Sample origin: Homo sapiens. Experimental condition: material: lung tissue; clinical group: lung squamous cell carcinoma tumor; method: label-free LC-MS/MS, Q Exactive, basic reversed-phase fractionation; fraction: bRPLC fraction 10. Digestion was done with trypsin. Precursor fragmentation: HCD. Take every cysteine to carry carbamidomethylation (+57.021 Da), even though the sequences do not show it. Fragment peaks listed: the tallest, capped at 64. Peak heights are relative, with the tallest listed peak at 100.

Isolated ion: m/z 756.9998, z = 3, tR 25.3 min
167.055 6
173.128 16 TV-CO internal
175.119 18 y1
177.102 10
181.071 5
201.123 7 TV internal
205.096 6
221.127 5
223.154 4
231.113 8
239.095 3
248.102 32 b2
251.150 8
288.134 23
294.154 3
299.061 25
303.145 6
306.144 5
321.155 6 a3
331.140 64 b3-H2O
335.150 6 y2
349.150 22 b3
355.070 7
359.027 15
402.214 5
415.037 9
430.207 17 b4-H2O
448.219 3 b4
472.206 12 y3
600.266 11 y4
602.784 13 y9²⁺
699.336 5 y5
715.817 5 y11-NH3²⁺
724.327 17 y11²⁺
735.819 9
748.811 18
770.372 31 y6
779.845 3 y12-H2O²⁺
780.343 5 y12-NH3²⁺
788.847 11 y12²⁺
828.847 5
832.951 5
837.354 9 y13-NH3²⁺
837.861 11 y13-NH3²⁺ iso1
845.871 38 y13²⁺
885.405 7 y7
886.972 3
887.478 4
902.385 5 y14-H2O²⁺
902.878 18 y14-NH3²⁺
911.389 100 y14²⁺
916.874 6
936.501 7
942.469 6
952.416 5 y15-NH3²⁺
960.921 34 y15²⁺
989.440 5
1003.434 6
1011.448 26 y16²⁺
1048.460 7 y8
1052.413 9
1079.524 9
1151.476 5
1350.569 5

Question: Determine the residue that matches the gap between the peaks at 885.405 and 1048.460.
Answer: Gap: 163.055 | Match: tyrosine (Y) | Residue mass: 163.063

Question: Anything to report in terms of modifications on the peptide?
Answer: Reportable modification: yes; carbamylation on the N-terminus.

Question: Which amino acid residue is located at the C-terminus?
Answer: The residue is arginine (R).

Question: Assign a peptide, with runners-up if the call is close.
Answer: [Carbamyl]-GFTVMNENERYDAVQHCR, secure, 99%

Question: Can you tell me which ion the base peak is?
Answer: mz=911.389; ion=y14²⁺; description=the last 14 residues (MNENERYDAVQHCR), charge 2+

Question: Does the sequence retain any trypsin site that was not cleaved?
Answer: 1, located after R10.

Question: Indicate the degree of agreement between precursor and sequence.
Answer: The m/z calculates to 757.0006, so the error is -1.1 ppm.

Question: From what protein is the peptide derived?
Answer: Choline-phosphate cytidylyltransferase A (PCYT1A, P49585), residues 123 to 140.